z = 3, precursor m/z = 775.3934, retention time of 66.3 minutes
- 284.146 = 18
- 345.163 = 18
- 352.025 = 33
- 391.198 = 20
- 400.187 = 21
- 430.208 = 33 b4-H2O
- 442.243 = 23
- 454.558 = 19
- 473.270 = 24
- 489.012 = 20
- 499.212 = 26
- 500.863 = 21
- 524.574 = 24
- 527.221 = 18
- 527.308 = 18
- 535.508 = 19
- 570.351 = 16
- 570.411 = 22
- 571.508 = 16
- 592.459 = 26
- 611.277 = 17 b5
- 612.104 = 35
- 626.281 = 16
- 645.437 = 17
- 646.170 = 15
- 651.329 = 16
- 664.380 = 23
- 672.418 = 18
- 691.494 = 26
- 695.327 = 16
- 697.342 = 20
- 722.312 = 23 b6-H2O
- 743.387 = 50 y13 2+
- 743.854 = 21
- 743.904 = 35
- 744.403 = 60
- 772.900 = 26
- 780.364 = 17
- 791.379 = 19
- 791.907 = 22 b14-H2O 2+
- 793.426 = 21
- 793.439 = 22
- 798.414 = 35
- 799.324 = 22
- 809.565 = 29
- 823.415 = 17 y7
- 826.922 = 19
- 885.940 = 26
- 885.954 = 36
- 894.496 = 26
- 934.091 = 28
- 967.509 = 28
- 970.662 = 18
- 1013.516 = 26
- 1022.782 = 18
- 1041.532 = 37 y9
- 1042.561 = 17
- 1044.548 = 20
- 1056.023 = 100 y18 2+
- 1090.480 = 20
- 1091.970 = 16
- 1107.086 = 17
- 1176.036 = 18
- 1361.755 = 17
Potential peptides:
1. [+57.0215]-GVSFYEVPPHLFAVADTVYR, probability 40%
Neutral mass: 2323.158 Da

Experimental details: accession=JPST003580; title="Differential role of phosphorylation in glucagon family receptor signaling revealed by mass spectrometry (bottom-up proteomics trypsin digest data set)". Biological source: Homo sapiens. Sample conditions: strain: FreeStyle 293-F; material: cells; treatment: vehicle (DMSO); time: 10 min. Protein digestion was performed with trypsin.